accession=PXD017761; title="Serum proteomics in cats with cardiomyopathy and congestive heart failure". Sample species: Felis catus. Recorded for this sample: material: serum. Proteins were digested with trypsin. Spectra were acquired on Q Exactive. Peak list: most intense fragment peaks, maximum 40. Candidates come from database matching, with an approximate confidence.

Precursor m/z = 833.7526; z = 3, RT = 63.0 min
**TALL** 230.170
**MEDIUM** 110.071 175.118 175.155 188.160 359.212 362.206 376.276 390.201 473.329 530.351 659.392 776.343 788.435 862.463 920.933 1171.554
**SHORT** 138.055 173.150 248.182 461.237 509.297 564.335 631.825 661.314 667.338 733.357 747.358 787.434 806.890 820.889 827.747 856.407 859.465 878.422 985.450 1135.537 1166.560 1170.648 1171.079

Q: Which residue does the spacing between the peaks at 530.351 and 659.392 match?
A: Between the peaks lies a gap of 129.041, matching glutamate (E), for which the residue mass is 129.043.

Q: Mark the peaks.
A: y1 376.276; y2 473.329; y3 530.351; y4 659.392; y5 788.435; y6 859.465; y8 1166.560; y11^2 862.463; b1 390.201; b2 461.237; b4 661.314; b5 776.343; b7^2 631.825; b8^2 667.338; b9^2 747.358; b10^2 820.889; b11^2 856.407; b12^2 920.933; b13^2 985.450; a1 362.206; prec-18^3 827.747; cleaved tag 230.170

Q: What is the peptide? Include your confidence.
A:
#1 (+229.16)-C(+57.02)AAEDK(+229.16)EAC(+57.02)FAEEGPK(+229.16)	near certain, 99%

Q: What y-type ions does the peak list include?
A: y1, y2, y3, y4, y5, y6, y8 and y11.